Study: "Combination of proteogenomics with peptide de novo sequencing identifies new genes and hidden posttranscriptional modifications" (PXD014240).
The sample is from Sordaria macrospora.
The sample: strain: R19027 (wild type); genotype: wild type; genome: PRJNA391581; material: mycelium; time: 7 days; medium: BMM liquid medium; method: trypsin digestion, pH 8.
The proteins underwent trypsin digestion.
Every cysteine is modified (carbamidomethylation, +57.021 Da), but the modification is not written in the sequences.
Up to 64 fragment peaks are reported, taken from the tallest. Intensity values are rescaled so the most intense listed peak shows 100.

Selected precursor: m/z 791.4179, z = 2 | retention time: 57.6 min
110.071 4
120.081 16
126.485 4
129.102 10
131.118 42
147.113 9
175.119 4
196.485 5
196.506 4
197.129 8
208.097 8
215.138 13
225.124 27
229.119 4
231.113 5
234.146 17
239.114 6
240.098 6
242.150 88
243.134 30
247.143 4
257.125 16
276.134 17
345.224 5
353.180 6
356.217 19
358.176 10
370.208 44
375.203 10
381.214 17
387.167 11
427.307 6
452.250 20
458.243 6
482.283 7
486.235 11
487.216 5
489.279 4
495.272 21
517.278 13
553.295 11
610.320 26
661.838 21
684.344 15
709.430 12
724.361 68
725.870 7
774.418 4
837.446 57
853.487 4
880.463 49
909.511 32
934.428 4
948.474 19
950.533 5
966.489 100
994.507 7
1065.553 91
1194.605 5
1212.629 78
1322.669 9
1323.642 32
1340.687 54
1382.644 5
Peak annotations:
147.113: y1
234.146: y2
381.214: y3
452.250: y4
553.295: y5
610.320: y6
724.361: y7
837.446: y8
966.489: y9
1065.553: y10
1212.629: y11
1340.687: y12
242.150: b2
370.208: b3
517.278: b4
129.102: y1-H2O
948.474: y9-H2O
1194.605: y11-H2O
1322.669: y12-H2O
661.838: y12-H2O++
725.870: y13-H2O++
225.124: b2-NH3
353.180: b3-NH3
489.279: a4
215.138: EI-CO internal
229.119: VE internal
243.134: EI internal
247.143: FV internal
257.125: QQ internal
276.134: QF internal
375.203: QFV internal
120.081: imm F
Sequence: LQQFVEINGTAFSK
Chance of being right: 99%
Formula: C72H112N18O22 | Monoisotopic mass: 1580.8199 Da | Precursor mass error: +0.9 ppm | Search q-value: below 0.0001 | Protein: Ankyrin repeat protein nuc-2 (SMACR_06722, A0A8S8ZSB0) | Position in protein: 134-147 | Taxon: Sordaria macrospora | Measured neutral mass: 1580.821 Da